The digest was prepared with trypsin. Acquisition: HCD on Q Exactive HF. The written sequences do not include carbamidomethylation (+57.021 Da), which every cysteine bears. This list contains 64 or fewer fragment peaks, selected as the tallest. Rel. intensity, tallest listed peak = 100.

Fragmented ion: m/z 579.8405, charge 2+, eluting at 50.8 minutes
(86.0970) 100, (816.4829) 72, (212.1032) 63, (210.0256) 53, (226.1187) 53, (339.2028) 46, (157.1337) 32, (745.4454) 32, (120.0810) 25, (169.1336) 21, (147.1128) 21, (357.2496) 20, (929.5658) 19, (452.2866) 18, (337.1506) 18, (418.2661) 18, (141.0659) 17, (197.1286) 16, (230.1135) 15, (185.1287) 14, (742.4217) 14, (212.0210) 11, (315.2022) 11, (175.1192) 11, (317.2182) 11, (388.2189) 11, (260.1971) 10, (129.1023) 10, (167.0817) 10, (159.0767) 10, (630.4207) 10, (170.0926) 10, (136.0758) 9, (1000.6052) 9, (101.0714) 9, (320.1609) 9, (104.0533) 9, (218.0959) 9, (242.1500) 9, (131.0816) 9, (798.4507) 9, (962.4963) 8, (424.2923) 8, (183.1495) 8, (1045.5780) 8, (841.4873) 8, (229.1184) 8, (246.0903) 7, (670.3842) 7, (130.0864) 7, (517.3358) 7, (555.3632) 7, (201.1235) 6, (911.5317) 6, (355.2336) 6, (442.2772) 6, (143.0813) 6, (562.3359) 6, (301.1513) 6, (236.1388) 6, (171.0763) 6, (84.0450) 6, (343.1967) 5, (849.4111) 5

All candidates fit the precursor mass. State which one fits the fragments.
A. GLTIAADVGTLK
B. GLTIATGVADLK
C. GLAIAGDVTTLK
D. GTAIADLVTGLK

GTAIADLVTGLK, option D.

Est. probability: 0.99
Fragment assignments:
147.1128  y1
260.1971  y2
317.2182  y3
418.2661  y4
517.3358  y5
630.4207  y6
745.4454  y7
816.4829  y8
929.5658  y9
1000.6052  y10
159.0767  b2
230.1135  b3
343.1967  b4
129.1023  y1-H2O
130.0864  y1-NH3
141.0659  b2-H2O
212.1032  b3-H2O
131.0816  a2
315.2022  a4
157.1337  internal-AI-CO
185.1287  internal-AI
201.1235  internal-VT
229.1184  internal-DL
86.0970  imm L/I
Looks chimeric with: NMLQDLGLPR, 2+, precursor 578.81. Ions: y1 175.1192, b2 246.0903, y4 442.2772, y5 555.3632, y6 670.3842, y7 798.4507, y8 911.5317